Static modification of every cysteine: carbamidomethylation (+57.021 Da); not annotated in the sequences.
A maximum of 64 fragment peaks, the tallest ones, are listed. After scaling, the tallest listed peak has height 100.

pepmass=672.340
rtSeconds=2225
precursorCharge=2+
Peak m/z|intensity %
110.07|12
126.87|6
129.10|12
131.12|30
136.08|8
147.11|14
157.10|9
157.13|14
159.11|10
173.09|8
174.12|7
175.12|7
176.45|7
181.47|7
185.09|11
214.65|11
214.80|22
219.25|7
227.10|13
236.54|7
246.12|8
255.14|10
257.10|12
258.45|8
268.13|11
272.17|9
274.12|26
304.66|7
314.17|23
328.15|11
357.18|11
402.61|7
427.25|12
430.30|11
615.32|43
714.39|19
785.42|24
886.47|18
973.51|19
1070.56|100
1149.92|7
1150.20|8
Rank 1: LCPSTAVGSAQPR
ID confidence: 99%
Other possibilities: nothing close
PTMs: only the fixed ones
Formula: C55H94N18O19S
Intensity explained: 53%
Cleavages seen: 8 of 12
From protein: X-linked retinitis pigmentosa GTPase regulator-interacting protein 1 (Rpgrip1, Q9EPQ2)
Residues: 128-140
Taxon: Mus musculus
Measured neutral mass: 1342.665 Da
Order taken from the database: L1-C2, G8-Q11
Labelled peaks:
mz,ion
1070.56,y11
615.32,y6
274.12,b2
785.42,y8
973.51,y10
714.39,y7
886.47,y9
129.10,int VG-CO
185.09,int PS
357.18,int PSTA
255.14,y2-NH3
157.10,int VG
272.17,y2
246.12,a2
173.09,int TA
175.12,y1

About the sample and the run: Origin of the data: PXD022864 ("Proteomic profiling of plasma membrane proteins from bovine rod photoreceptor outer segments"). The study's record names Bos taurus and Mus musculus. Experimental condition: material: retina serial section; section number: 2. Proteins were proteolysed with trypsin. The instrument was Q Exactive HF, and the fragmentation method was HCD.